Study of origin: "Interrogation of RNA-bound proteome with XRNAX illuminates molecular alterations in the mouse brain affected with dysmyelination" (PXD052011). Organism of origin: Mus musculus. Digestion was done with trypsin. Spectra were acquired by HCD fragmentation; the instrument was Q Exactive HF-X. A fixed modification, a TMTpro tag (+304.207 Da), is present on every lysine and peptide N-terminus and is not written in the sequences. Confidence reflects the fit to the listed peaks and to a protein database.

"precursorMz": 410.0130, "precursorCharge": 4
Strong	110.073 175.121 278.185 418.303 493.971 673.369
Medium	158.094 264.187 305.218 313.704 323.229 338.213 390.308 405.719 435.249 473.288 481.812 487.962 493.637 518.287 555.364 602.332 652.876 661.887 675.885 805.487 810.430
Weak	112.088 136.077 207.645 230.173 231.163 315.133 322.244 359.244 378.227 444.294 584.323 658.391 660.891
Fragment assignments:
112.088	imm R-17
158.094	y1-17
175.121	y1
231.163	b1(2+)
338.213	b3(2+)
473.288	y5-17(2+)
481.812	y5(2+)
658.391	b3-17
Matches: {"RVDIQNKR": "90%"}
Mods: only the fixed ones
Elemental formula: C58[13C]14H127N19[15N]4O19
Calculated mass: 1636.0030 Da
Precursor mass error: +12.1 ppm
Explained intensity: 16%
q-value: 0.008
Protein match: Transcriptional activator protein Pur-alpha (Pura, P42669)
Taxon: Mus musculus
Observed mass: 1636.023 Da
Residues the ladder does not order: V2-D3, I4-K7